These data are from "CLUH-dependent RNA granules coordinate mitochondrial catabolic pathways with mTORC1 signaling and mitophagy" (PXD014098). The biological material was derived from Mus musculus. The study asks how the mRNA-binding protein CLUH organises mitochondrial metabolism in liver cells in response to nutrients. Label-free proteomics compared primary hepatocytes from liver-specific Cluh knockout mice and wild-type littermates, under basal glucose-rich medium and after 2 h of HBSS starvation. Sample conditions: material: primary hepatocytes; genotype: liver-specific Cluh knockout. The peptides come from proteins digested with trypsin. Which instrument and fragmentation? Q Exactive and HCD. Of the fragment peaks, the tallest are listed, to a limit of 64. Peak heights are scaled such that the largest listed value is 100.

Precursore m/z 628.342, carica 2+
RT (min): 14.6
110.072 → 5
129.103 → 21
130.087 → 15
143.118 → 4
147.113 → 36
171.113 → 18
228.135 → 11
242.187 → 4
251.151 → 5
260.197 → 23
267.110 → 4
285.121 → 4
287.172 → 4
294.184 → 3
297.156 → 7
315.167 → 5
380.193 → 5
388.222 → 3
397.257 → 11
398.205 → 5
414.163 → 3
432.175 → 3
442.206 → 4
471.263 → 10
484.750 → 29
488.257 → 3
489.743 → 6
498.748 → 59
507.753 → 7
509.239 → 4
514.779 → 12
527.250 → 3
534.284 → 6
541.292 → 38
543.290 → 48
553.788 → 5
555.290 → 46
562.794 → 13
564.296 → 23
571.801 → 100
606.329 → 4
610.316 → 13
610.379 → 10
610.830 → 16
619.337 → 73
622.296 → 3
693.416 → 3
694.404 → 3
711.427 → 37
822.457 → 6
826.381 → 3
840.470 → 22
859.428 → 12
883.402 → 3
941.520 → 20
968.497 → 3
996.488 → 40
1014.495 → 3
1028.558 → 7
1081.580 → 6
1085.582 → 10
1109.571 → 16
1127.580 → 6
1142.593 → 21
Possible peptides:
1. IGGSTETGRHIK (prob. 0.99)
Modifications: none
Explained intensity: 80%
Bonds covered: 10 of 11
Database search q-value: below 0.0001
Protein: Dolichyl-diphosphooligosaccharide--protein glycosyltransferase subunit STT3A (Stt3a, P46978)
Protein's organism: Mus musculus
Marked peaks:
110.072 → 5 immonium H
129.103 → 21 y1-H2O+
130.087 → 15 y1-NH3+
143.118 → 4 a2+
147.113 → 36 y1+
171.113 → 18 b2+
228.135 → 11 b3+
242.187 → 4 y2-H2O+
251.151 → 5 int HI
260.197 → 23 y2+
267.110 → 4 n/a
285.121 → 4 n/a
287.172 → 4 a4+
294.184 → 3 n/a
297.156 → 7 b4-H2O+
315.167 → 5 b4+
380.193 → 5 n/a
388.222 → 3 n/a
397.257 → 11 y3+
398.205 → 5 b5-H2O+
414.163 → 3 n/a
432.175 → 3 n/a
442.206 → 4 n/a
471.263 → 10 y8++
484.750 → 29 n/a
488.257 → 3 n/a
489.743 → 6 b10-H2O++
498.748 → 59 b10++
507.753 → 7 n/a
509.239 → 4 n/a
514.779 → 12 y9++
527.250 → 3 b6-H2O+
534.284 → 6 y10-H2O++
541.292 → 38 n/a
543.290 → 48 y10++
553.788 → 5 n/a
555.290 → 46 b11++
562.794 → 13 y11-H2O++
564.296 → 23 n/a
571.801 → 100 y11++
606.329 → 4 n/a
610.316 → 13 n/a
610.379 → 10 y5+
610.830 → 16 n/a
619.337 → 73 prec-H2O++
622.296 → 3 n/a
693.416 → 3 y6-H2O+
694.404 → 3 y6-NH3+
711.427 → 37 y6+
822.457 → 6 y7-H2O+
826.381 → 3 n/a
840.470 → 22 y7+
859.428 → 12 b9+
883.402 → 3 n/a
941.520 → 20 y8+
968.497 → 3 a10+
996.488 → 40 b10+
1014.495 → 3 n/a
1028.558 → 7 y9+
1081.580 → 6 a11+
1085.582 → 10 y10+
1109.571 → 16 b11+
1127.580 → 6 n/a
1142.593 → 21 y11+